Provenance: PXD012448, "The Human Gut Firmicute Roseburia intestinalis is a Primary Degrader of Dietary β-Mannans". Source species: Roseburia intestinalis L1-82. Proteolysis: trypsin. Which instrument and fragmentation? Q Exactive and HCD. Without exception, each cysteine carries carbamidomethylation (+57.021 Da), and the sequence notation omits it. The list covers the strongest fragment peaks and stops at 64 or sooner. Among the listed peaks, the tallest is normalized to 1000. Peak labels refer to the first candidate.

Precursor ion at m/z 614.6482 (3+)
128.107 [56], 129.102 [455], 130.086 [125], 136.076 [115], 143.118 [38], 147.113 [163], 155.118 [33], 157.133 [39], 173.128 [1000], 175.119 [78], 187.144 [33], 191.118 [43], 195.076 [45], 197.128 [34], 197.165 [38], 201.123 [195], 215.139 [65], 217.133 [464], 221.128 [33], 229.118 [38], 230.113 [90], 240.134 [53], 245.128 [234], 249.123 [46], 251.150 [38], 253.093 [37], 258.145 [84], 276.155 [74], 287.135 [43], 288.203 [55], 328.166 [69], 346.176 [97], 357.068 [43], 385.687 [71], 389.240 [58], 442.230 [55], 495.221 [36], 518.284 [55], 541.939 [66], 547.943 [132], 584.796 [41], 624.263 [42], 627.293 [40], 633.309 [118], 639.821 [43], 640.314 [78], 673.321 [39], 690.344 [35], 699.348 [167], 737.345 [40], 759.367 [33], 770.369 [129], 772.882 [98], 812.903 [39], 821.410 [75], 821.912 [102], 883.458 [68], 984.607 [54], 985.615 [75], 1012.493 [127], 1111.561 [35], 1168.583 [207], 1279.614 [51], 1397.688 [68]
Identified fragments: a2 173.128; internal PF-CO 217.133; y1-H2O 129.102; internal PF 245.128; y10 1168.583; b2 201.123; y12++ 699.348; y1 147.113; y14+++ 547.943; y6 770.369; y8 1012.493; y1-NH3 130.086; y5 633.309; y14++ isotope 821.912; y13++ 772.882; internal PFT 346.176; internal TQ 230.113; y2-H2O 258.145; y11-NH3++ 640.314; y14++ 821.410; y2 276.155; y6++ 385.687; internal PFT-H2O 328.166; y12 1397.688; y7 883.458; y3 389.240; y7++ 442.230; y4 518.284; y11-NH3 1279.614; internal FT 249.123; internal TQG 287.135; y11-H2O++ 639.821; y10++ 584.796; y14-NH3++ 812.903; internal VE 229.118; internal LH 251.150; internal HD 253.093; internal ELHD 495.221; y12-H2O++ 690.344; y9 1111.561; internal VP 197.128; internal FT-CO 221.128
Top hit: TVPFTQGVELHDELEK, 0.99
Calculated monoisotopic mass: 1840.9207 Da
Precursor mass error: +1.1 ppm
Matched intensity: 82%
Bonds covered: 13 of 15
Order not shown by the fragments: T1-V2, T5-Q6